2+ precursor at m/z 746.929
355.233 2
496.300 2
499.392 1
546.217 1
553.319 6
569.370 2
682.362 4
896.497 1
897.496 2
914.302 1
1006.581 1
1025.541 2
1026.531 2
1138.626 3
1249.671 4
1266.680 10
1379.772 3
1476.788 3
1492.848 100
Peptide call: ILQIEK[hydroxyisobutyryl]EGAIHR
Estimated confidence: 0.90
Modified residues: hydroxyisobutyrylation on K6
Formula: C66H113N19O20
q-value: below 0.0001
Neutral mass: 1491.843 Da
Peak labels:
- y4+, 496.300
- y5+, 553.319
- y6+, 682.362
- y7+, 896.497
- y8+, 1025.541
- y9+, 1138.626
- y10+, 1266.680
- y11+, 1379.772
- b3+, 355.233
- y10-NH3+, 1249.671
- precursor+, 1492.848

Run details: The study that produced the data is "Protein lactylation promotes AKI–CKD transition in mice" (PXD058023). The origin of the sample is Mus musculus. Sample details: material: kidney. Protease used: trypsin. Recorded on timsTOF Pro. Fragment peaks have been charge-reduced to 1+ wherever their charge could be determined.